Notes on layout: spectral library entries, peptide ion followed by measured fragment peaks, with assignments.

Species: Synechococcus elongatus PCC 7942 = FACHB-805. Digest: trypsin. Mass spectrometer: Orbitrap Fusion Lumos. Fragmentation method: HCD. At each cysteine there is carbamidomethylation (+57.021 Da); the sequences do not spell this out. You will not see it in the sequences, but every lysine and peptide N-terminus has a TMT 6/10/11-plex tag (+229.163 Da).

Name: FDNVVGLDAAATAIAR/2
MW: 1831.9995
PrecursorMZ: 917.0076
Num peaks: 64
110.071 7
116.071 6
120.081 11 Imm-F
136.076 9
157.134 10
175.119 30 y1
185.128 11
200.103 7
228.135 6
229.130 6 y2-NH3
230.171 75 tag ion
242.150 11
275.103 6
313.188 22 internal NVV
329.239 6
349.244 8 a1
376.276 25
377.239 12 b1
403.198 79
431.193 100
463.308 29
487.779 6
492.266 30 b2
502.230 86
534.345 19
535.309 11
580.811 7
606.309 22 b3
615.314 15
635.393 13
676.385 6
677.383 16 a4
692.415 29
705.378 24 b4
744.437 33 y8
761.444 6
779.446 49
804.448 16 b5
814.411 15
859.465 7 y9
860.471 7 y9 isotope
861.467 13 b6
890.483 10
908.005 6 precursor-H2O++
908.491 58 precursor-NH3++
973.554 5
974.555 7 b7
975.550 7 b7 isotope
1021.573 34
1029.571 23 y11
1074.610 6
1089.578 11 b8
1092.610 35
1128.640 17 y12
1203.649 6
1220.670 17
1227.706 5 y13
1300.718 6
1333.754 7
1341.749 12 y14
1456.776 9 y15
1603.847 7
1674.880 16
1675.888 25
Probability correct: 99%

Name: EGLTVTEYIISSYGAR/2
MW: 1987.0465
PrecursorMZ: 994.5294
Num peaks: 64
110.503 14
110.559 14
110.614 8
112.087 6 Imm-R-NH3
136.076 47 Imm-Y
158.093 10 y1-NH3
175.119 51 y1
175.157 9
188.160 9
229.130 8 y2-NH3
230.171 85 tag ion
231.098 5 internal TE
286.151 19 y3-NH3
303.178 10 y3
331.218 38 a1
359.213 59 b1
388.240 7 a2
394.161 6 internal TEY
406.740 11
415.746 5
416.234 45 b2
449.215 12 y4-NH3
466.241 10 y4
471.261 13
501.324 40 a3
529.319 48 b3
553.273 9 y5
561.798 7
586.341 6
602.371 10 a4
612.356 9 b4-H2O
618.341 6
630.367 53 b4
640.306 17 y6
701.441 10 a5
711.423 6 b5-H2O
729.435 29 b5
753.390 16 y7
830.483 16 b6
866.474 12 y8
931.530 7 a7
941.517 5 b7-H2O
959.526 47 b7
972.521 13
973.019 20
980.028 5
985.526 25 precursor-H2O++
1029.537 27 y9
1122.589 37 b8
1158.581 14 y10
1235.674 23 b9
1259.628 39 y11
1348.760 8 b10
1358.696 22 y12
1459.745 29 y13
1572.832 5 y14
1629.850 30 y15
1758.891 14
1787.905 6
1812.916 6
1813.919 12
1829.926 9
1830.928 53
1831.931 100
Probability correct: 99%

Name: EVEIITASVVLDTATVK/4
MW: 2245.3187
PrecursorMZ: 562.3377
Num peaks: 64
120.081 12
136.076 11
145.097 13 internal TA-CO
159.113 11 internal SV-CO
171.149 5 internal VV-CO
173.092 14 internal TA
173.128 14 internal TV-CO
175.119 7
185.165 9 internal VL-CO
187.108 15 internal SV
197.129 8 internal IT-H2O
199.144 5 internal VV
201.124 5 internal TV
213.160 7 internal VL
215.139 6 internal IT
217.082 5 internal DT
229.119 6 internal VE
230.170 16 tag ion
238.176 5 y2++
240.134 12 internal ASV-H2O
242.114 22 internal TAS-H2O
258.144 5 internal ASV
260.124 9 internal TAS
286.176 11 internal ITA
328.187 7 internal VLD
341.182 12
355.199 5
357.214 5 internal ASVV
359.193 7 internal TASV
359.213 10 b1
365.737 5 y5-H2O++
376.276 88 y1
407.250 5
414.291 6
448.769 9
457.773 12
458.282 18 b2
475.344 45 y2
484.287 6
527.803 11
544.291 6
559.329 8 a3
576.392 52 y3
587.324 99 b3
629.419 9 y4-H2O
647.430 14 y4
672.413 11 a4
685.408 18
700.408 100 b4
730.469 9 y5-H2O
748.477 12 y5
758.424 7
784.477 17
813.492 31 b5
815.434 5
845.492 16 y6-H2O
863.504 14 y6
896.528 6 b6-H2O
897.562 7
914.536 5 b6
958.578 13 y7-H2O
976.588 9 y7
1054.597 13 b8-H2O
1072.609 5 b8
Probability correct: 99%

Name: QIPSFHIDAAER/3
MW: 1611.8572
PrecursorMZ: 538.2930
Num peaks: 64
110.071 100 Imm-H
112.087 2 Imm-R-NH3
116.071 3
120.081 35 Imm-F
158.092 4 y1-NH3
166.061 2
167.081 2 internal PS-H2O
175.119 21 y1
185.092 2 internal PS
187.071 2 internal DA
201.087 2 internal AE
201.100 2
203.113 2
204.110 1
204.134 1
222.163 3
223.156 8 internal HI-CO
229.119 1 internal ID
230.170 6 tag ion
251.151 3 internal HI
257.140 3 internal FH-CO
258.109 3 internal DAA
269.125 2
285.135 2 internal FH
287.135 4 y2-NH3
300.156 3 internal IDA
304.163 1 y2
330.234 3 a1
358.173 3 y3-NH3
358.229 24 b1
366.178 1 internal HID
375.199 3 y3
376.275 1
406.207 13 y7++
419.240 2
443.318 6 a2
446.236 25 y4
456.269 4
470.266 6 b6++
470.311 2
471.313 40 b2
479.742 2 y8++
544.235 2 y5-NH3
561.263 40 y5
568.367 1 b3
571.783 3 y10++
584.322 5 b8++
619.842 2 b9++
627.403 5 a4
637.387 8 b4-H2O
655.398 26 b4
658.362 3
674.347 38 y6
688.371 1
711.368 1 b11-NH3++
756.461 2
757.422 2
774.471 18 a5
784.456 4 b5-H2O
802.466 28 b5
811.406 13 y7
958.475 2 y8
1045.505 2 y9
1142.559 5 y10
Probability correct: 99%

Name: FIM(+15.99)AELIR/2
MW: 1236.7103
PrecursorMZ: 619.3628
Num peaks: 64
112.087 2 Imm-R-NH3
116.071 1
120.081 2 Imm-F
158.092 2 y1-NH3
159.100 2
175.119 21 y1
176.160 1
188.160 2
199.181 1
229.166 1
230.170 21 tag ion
271.177 4 y2-NH3
288.204 1 y2
319.183 1
343.255 2
348.241 1
349.244 15 a1
358.229 4
376.276 7
377.239 8 b1
384.261 1 y3-NH3
397.208 1
401.287 5 y3
461.325 2
462.328 18 a2
471.314 5
490.323 5 b2
526.333 2
530.331 1 y4
544.344 2
559.332 3
566.341 1
573.361 2 b3-CH4SO
583.356 1 y5-H2O
585.351 2
586.307 1
586.862 10
587.364 100 precursor-CH4SO++
587.818 4
590.388 2
599.352 3
601.366 3 y5
611.851 5
627.345 2
637.361 1 b3
644.397 3 b4-CH4SO
657.380 2
684.406 5 y6-CH4SO
708.394 2 b4
726.414 1
745.448 1
754.443 2
773.440 10 b5-CH4SO
797.489 5 y7-CH4SO
837.439 3 b5
886.524 6 b6-CH4SO
944.557 4
950.523 2 b6
999.604 1 b7-CH4SO
1015.592 2
1016.591 15
1017.594 16
1080.585 3
1081.589 3
Probability correct: 99%